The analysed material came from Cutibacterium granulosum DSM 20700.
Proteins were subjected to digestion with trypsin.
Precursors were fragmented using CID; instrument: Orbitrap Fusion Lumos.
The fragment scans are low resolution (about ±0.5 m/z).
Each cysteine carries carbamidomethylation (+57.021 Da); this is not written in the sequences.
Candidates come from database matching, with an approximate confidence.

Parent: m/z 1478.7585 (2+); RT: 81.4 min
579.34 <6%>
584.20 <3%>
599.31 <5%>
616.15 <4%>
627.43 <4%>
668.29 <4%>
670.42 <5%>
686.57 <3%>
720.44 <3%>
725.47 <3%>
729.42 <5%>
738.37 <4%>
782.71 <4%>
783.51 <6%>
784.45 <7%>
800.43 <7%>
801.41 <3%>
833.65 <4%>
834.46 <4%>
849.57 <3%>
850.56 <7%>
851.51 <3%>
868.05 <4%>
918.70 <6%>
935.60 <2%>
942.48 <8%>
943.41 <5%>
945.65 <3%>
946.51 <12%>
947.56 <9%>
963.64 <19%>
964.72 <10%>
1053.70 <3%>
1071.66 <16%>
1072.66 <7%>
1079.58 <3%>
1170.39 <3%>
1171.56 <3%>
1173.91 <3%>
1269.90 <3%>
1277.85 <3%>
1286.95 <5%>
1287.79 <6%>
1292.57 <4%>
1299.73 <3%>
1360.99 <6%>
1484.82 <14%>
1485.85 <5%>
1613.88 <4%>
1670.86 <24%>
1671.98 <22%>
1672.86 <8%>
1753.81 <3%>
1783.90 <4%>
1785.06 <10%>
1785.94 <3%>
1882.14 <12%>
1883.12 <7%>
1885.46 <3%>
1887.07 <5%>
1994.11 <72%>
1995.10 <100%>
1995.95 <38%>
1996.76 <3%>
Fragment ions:
579.34	y5
942.48	y8
1071.66	y9
1299.73	y11
1484.82	y13
1613.88	y14
1670.86	y15
1783.90	y16
1994.11	y18
729.42	b6
800.43	b7
963.64	b8
1286.95	b11
599.31	b5-NH3
783.51	b7-NH3
945.65	b8-H2O
946.51	b8-NH3
1269.90	b11-NH3
935.60	a8
801.41	b7 13C
943.41	y8 13C
947.56	b8-NH3 13C
964.72	b8 13C
1072.66	y9 13C
1485.85	y13 13C
1671.98	y15 13C
1995.10	y18 13C
Leading candidate: NFLQLLAYPILGEGQEVESFESFVAR
Assignment confidence: 99%
PTMs: none
Share of listed intensity explained: 66%
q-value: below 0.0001
Source protein: Glutamate--tRNA ligase (gltX, U1F6W5)
Residues: 254-279
Organism: Cutibacterium granulosum
Observed mass: 2955.502 Da
Residues whose order the peaks leave open: N1-L6, P9-I10, G14-Q15, E16-V17, S19-E21, S22-R26